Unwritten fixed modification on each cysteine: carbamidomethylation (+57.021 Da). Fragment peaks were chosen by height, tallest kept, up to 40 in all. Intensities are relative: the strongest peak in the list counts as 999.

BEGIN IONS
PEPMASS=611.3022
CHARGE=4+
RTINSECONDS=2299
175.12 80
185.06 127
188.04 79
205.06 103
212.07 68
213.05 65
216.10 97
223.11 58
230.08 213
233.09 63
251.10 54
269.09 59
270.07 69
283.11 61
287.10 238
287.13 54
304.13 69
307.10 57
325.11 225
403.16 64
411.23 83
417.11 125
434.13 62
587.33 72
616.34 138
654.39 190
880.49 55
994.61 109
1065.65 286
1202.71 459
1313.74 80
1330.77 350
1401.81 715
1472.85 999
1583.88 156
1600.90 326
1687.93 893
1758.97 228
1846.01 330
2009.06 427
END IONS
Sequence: DNGM[Oxidation]YSASQAAQHAALRPPLATR
How sure: 99%
Alternatives: nothing close
Elemental formula: C102H164N34O34S | Calculated mass: 2441.1870 Da | Explained intensity: 87% | Cleavages seen: 15 of 22 | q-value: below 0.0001 | Measured neutral mass: 2441.180 Da | Residues whose order the peaks leave open: D1-N2, A15-R17, P18-T22
Fragment annotation:
175.12 → y1
205.06 → GM[Oxidation] internal
212.07 → b2-H2O
213.05 → b2-NH3
216.10 → SQ internal
223.11 → YS-CO internal
230.08 → b2
233.09 → YS-H2O internal
251.10 → YS internal
269.09 → b3-H2O
270.07 → b3-NH3
287.10 → b3
287.13 → ASQ internal
417.11 → b4-NH3
434.13 → b4
654.39 → y6
994.61 → y9
1065.65 → y10
1202.71 → y11
1313.74 → y12-NH3
1330.77 → y12
1401.81 → y13
1472.85 → y14
1583.88 → y15-NH3
1600.90 → y15
1687.93 → y16
1758.97 → y17
1846.01 → y18
2009.06 → y19

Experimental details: The sample is from Sordaria macrospora. Experimental condition: strain: R19027 (wild type); genotype: wild type; genome: PRJNA391581; material: mycelium; time: 7 days; medium: BMM liquid medium; method: trypsin digestion, pH 8. enzyme=trypsin.